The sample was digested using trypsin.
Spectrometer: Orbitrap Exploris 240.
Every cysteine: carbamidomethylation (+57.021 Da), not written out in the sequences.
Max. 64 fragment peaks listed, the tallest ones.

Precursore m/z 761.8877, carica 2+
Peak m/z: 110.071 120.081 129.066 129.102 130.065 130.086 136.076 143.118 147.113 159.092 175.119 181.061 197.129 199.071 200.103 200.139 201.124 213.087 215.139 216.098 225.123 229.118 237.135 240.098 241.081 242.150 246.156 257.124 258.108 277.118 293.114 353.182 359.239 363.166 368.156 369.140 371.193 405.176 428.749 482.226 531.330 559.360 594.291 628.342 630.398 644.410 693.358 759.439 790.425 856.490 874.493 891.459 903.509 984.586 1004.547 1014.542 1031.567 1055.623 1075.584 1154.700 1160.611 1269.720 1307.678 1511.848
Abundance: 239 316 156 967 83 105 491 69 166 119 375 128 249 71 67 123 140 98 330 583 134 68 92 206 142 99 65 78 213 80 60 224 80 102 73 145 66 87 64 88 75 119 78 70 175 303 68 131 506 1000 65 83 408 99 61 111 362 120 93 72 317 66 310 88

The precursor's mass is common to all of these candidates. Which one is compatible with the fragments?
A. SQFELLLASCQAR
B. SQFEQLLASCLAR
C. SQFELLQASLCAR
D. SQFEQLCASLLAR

Answer: D

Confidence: 99%
Fragment annotation: 175.119 (y1), 246.156 (y2), 359.239 (y3), 559.360 (y5), 630.398 (y6), 790.425 (y7), 903.509 (y8), 1031.567 (y9), 1160.611 (y10), 1307.678 (y11), 216.098 (b2), 363.166 (b3), 1014.542 (y9-NH3), 199.071 (b2-NH3), 405.176 (QFE internal), 120.081 (Imm-F)
Likely interfering peptide: ELQEQLAQQQVHVELDVAKPDLTAALR [z=4] - 371.193 (b3), 644.410 (y6), 759.439 (y7), 856.490 (y8), 984.586 (y9), 1055.623 (y10), 1269.720 (y12), 1511.848 (y14)